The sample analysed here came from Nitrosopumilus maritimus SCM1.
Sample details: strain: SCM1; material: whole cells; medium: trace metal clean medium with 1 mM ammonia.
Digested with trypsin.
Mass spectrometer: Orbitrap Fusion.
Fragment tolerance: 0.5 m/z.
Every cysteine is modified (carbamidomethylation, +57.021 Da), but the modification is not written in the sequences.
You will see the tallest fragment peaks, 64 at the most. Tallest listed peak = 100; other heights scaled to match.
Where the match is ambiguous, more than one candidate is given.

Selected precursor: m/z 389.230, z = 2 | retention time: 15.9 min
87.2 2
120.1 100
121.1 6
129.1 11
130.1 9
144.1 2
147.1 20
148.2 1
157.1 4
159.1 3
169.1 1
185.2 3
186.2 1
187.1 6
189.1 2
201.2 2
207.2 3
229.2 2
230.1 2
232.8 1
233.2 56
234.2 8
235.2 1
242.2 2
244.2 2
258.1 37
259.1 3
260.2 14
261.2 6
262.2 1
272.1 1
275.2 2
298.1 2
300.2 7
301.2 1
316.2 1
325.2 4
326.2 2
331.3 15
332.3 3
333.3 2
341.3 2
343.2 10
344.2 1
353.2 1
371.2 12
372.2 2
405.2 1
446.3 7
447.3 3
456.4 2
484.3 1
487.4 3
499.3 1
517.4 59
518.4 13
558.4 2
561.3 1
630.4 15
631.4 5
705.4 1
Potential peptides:
1) FIADAIK - near certain, 99%
PTMs: none
Monoisotopic mass: 776.4432 Da
Matched intensity: 44%
Bond coverage: 6 of 6
Species: Nitrosopumilus maritimus
Order not fixed by the main ion series: none
Peak labels: 129.1 = y1-H2O, 147.1 = y1, 233.2 = a2, 244.2 = b2-NH3, 260.2 = y2, 261.2 = b2, 331.3 = y3, 332.3 = b3, 446.3 = y4, 447.3 = b4, 517.4 = y5, 630.4 = y6, 631.4 = b6